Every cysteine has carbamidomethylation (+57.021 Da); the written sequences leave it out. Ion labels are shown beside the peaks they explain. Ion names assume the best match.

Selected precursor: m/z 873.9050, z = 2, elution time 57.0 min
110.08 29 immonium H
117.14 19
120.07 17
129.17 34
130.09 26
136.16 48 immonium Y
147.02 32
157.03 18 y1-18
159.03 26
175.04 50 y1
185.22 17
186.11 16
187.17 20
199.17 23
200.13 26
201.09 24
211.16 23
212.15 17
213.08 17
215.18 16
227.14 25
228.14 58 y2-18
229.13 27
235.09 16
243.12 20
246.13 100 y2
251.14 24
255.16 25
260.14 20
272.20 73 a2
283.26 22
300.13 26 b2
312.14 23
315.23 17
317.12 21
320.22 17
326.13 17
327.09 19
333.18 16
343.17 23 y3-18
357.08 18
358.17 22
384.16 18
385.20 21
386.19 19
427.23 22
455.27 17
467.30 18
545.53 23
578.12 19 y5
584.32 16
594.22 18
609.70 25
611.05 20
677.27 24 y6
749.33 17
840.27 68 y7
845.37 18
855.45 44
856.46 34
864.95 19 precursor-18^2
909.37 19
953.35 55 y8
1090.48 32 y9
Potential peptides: {"WINDGAHIYVCGDAR": 0.99}
PTMs: only the fixed ones | Molecular formula: C76H111N23O23S | Theoretical neutral mass: 1745.7944 Da | Error: +0.6 ppm | Intensity explained: 38% | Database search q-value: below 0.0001 | Measured neutral mass: 1745.795 Da | Residues the ladder does not order: W1-I2, N3-A6, C11-D13

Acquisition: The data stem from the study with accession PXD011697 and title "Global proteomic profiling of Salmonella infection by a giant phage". Biological source: Salmonella phage SPN3US. Sample details: material: cells; medium: M9CA medium with glucose. Digestion enzyme: trypsin. What were the spectra measured on? Orbitrap Fusion Lumos. Fragment masses are of low resolution, good to about 0.5 m/z.